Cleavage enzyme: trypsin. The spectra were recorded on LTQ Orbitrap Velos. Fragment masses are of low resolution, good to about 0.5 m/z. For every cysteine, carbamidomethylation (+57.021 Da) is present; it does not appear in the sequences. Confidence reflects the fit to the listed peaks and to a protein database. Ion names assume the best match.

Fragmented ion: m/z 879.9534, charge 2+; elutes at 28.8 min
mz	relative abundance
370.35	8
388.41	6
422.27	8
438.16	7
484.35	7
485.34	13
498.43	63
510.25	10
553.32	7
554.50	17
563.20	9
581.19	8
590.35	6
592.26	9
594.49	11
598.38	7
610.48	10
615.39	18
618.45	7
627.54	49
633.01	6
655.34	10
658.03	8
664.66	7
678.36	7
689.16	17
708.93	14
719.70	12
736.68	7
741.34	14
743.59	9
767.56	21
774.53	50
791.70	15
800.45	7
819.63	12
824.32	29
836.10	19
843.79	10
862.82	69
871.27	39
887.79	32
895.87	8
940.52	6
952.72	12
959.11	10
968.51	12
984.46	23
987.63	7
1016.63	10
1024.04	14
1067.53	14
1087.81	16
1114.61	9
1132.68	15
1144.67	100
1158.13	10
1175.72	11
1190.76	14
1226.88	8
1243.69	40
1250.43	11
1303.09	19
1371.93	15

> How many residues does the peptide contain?
16 residues long.

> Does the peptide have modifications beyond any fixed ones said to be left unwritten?
None to report.

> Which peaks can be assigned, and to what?
y4 (498.43); y5 +E (627.54); y6 +F (774.53); y7 +I (887.79); y8 +E (1016.63); y9 +A (1087.81); y10 +G (1144.67); y12 +NI (1371.93); b4 (388.41); b6 +NI (615.39); b8 +GA (743.59); b11 +EIF (1132.68); y5-NH3 (610.48); b4-H2O (370.35); b5-H2O (484.35); b5-NH3 (485.34); b6-NH3 (598.38); b7-NH3 (655.34); b10-NH3 (968.51); b11-H2O (1114.61); b12-H2O (1243.69); precursor-H2O++ (871.27)

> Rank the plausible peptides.
- NGTDNIGAEIFEPLIR (very strong)

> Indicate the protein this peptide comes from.
Large ribosomal subunit protein mL101 (rPPR4) (At1g60770, O22714), residues 438 to 453; number of other genes with the same peptide: 4.